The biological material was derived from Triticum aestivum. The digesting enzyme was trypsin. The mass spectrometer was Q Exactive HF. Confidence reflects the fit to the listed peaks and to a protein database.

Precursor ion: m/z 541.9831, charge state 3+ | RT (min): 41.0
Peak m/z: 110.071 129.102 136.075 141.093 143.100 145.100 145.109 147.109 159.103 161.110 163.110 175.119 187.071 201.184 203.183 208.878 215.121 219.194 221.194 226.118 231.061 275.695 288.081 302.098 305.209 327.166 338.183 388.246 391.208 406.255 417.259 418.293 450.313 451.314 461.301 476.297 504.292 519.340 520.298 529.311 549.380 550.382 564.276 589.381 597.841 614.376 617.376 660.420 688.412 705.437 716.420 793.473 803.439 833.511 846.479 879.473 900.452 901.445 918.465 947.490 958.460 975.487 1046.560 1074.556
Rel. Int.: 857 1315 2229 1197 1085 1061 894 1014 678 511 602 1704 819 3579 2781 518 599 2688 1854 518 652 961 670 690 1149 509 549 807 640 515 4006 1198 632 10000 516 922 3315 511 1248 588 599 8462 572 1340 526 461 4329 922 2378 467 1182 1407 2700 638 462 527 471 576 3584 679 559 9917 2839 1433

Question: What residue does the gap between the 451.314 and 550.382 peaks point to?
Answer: The gap amounts to 99.068; the matching residue is valine (V) at residue mass 99.068.

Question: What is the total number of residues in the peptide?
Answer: 12 residues in total.

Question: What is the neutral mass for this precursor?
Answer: Taking the proton mass 1.00728 off the m/z and then multiplying by 3 gives 1622.927 Da.

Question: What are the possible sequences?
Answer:
* RYALLADDGVVK(+304.21) (confidence 0.99)

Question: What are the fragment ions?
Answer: 136.075 (imm Y); 187.071 (AD internal); 231.061 (DD internal); 275.695 (y2^2+); 288.081 (DDG internal); 302.098 (ADD internal); 391.208 (b3); 451.314 (y1); 476.297 (a4); 504.292 (b4); 550.382 (y2); 589.381 (a5); 617.376 (b5); 660.420 (a6); 688.412 (b6); 803.439 (b7); 900.452 (b8-18); 901.445 (b8-17); 918.465 (b8); 947.490 (a9); 958.460 (b9-17); 975.487 (b9); 1046.560 (a10); 1074.556 (b10)

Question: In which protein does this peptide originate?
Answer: Glutaredoxin-dependent peroxiredoxin (LOC123166769, A0A3B6TIG0), residues 197 to 208; number of other genes with the same peptide: 6.

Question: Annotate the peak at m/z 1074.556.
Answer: For m/z 1074.556, the assignment is b10: the first 10 residues (RYALLADDGV), charge 1+.

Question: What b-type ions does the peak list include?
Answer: b3, b4, b5, b6, b7, b8, b9 and b10.

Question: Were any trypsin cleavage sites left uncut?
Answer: Missed cleavage count: 1; located after R1.